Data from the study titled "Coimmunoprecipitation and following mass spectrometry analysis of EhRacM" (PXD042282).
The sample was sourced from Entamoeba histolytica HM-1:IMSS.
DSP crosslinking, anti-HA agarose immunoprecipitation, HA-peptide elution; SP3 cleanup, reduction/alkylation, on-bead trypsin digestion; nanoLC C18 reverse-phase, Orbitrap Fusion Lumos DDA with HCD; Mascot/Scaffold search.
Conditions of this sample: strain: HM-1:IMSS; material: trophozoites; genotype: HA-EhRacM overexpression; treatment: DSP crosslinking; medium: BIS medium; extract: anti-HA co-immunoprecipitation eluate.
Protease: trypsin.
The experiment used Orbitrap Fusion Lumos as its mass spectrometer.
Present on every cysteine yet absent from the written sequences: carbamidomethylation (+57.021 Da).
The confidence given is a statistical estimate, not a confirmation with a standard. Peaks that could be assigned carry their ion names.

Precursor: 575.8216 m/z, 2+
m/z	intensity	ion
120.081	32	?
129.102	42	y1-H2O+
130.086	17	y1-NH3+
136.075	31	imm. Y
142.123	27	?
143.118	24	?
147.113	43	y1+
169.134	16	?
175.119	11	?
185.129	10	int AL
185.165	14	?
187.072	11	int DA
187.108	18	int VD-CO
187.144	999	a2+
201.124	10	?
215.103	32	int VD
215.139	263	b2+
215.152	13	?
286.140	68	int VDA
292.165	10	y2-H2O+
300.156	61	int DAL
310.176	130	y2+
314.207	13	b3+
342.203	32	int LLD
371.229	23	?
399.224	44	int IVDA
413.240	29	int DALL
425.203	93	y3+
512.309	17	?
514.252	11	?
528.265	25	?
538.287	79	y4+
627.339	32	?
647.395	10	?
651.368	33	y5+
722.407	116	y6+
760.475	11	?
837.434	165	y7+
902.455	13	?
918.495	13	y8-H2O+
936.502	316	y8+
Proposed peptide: TIVDALLDYK
Match probability: 0.99
Could also be: none in contention
Mods: none
Formula: C53H87N11O17
Calculated monoisotopic mass: 1149.6281 Da
Precursor error: +0.4 ppm
Organism: Entamoeba histolytica